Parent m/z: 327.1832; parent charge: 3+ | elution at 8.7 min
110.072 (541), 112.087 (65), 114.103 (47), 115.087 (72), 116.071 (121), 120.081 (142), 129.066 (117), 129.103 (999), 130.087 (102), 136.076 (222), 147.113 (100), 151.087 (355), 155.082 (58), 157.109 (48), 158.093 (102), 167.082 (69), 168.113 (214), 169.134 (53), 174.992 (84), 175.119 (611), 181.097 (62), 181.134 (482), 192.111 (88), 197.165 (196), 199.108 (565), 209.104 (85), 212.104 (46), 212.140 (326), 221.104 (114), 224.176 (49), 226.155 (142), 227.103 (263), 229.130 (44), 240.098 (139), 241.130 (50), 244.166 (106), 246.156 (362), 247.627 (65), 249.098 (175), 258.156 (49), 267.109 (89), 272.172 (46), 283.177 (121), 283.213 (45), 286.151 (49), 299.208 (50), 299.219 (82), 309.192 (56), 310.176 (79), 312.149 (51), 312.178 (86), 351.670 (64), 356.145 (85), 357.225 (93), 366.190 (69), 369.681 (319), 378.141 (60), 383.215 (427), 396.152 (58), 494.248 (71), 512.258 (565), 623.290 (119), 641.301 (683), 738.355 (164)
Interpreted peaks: 641.301 is y5 | 175.119 is y1 | 512.258 is y4 | 110.072 is immonium H | 383.215 is y3 | 246.156 is y2 | 369.681 is y6 2+ | 738.355 is y6 | 623.290 is y5-H2O | 158.093 is y1-NH3 | 192.111 is y3 2+ | 356.145 is internal PEE | 494.248 is y4-H2O | 366.190 is y3-NH3 | 112.087 is immonium R-NH3 | 247.627 is y4-H2O 2+ | 378.141 is internal EEH-H2O | 396.152 is internal EEH | 312.149 is y5-H2O 2+ | 224.176 is b2-H2O | 157.109 is y1-H2O | 229.130 is y2-NH3
Peptide: KLPEEHAR
Match probability: 0.99
Molecular formula: C42H70N14O13
Precursor mass error: +3.2 ppm
Explained intensity: 42%
Bonds covered: 6 of 7
Order taken from the database: K1-L2

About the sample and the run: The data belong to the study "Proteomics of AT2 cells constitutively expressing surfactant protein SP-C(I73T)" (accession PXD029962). The sample analysed here came from Mus musculus. Experimental condition: strain: C57BL/6J; material: isolated lung alveolar type 2 cells; genotype: Sftpc I73T knock-in (I73T/CreERT). The protease used was trypsin. The instrument in this experiment was Q Exactive HF; ions were fragmented by HCD.